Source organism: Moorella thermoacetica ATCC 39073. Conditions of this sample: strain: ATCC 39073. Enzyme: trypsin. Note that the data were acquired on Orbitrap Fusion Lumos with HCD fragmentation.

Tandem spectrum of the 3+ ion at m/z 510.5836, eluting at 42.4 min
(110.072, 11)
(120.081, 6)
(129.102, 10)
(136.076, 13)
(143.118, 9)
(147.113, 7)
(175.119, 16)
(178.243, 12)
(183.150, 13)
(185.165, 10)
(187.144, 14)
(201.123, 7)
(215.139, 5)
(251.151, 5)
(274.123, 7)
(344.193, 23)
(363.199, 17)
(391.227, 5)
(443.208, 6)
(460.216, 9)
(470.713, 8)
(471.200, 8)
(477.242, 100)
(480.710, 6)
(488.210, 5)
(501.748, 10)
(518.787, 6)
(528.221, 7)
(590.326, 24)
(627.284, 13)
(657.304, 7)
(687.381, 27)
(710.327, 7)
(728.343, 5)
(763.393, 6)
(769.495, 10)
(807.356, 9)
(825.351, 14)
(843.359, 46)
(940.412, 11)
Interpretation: GEFHGVTDPLNSTR (0.50) / GEFHGVTDPINSTR (0.50)
Ion assignments under the best match:
(110.072, 11) H immonium
(120.081, 6) F immonium
(129.102, 10) n/a
(136.076, 13) n/a
(143.118, 9) n/a
(147.113, 7) n/a
(175.119, 16) y1
(178.243, 12) n/a
(183.150, 13) n/a
(185.165, 10) n/a
(187.144, 14) n/a
(201.123, 7) internal-VT
(215.139, 5) n/a
(251.151, 5) n/a
(274.123, 7) n/a
(344.193, 23) y6(2+)
(363.199, 17) y3
(391.227, 5) n/a
(443.208, 6) n/a
(460.216, 9) y4-NH3
(470.713, 8) b9(2+)
(471.200, 8) b4
(477.242, 100) y4
(480.710, 6) n/a
(488.210, 5) n/a
(501.748, 10) n/a
(518.787, 6) n/a
(528.221, 7) b5
(590.326, 24) y5
(627.284, 13) b6
(657.304, 7) n/a
(687.381, 27) y6
(710.327, 7) b7-H2O
(728.343, 5) b7
(763.393, 6) n/a
(769.495, 10) n/a
(807.356, 9) n/a
(825.351, 14) b8-H2O
(843.359, 46) b8
(940.412, 11) b9